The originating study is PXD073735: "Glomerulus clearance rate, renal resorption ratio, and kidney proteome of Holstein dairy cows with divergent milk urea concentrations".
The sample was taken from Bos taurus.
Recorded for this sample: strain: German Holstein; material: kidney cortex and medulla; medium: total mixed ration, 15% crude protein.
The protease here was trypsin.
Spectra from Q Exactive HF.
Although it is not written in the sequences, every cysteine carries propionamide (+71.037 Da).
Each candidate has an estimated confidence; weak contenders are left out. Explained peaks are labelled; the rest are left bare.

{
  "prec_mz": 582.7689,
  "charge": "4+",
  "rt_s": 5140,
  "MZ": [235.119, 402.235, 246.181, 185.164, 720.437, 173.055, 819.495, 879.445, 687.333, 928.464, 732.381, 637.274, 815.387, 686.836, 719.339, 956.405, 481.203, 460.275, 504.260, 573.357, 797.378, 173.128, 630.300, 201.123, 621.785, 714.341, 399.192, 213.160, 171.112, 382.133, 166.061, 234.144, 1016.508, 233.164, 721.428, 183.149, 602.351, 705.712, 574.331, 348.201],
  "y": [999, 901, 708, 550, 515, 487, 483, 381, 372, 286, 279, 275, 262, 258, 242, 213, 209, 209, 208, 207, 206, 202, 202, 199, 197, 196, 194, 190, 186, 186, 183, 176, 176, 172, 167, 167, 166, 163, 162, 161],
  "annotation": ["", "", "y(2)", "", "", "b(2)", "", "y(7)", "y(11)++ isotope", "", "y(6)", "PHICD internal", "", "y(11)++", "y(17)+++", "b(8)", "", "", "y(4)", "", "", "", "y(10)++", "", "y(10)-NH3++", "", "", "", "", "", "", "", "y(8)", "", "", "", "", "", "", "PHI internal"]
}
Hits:
1. GDPHICDFLENHFLDEEVK - high
Mods: only the fixed ones
Formula: C103H150N26O34S
Precursor error: -2.7 ppm
Matched intensity: 36%
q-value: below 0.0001
Observed mass: 2327.046 Da
Residues the ladder does not order: G1-D2, P3-F8, E10-N11, L14-D15, V18-K19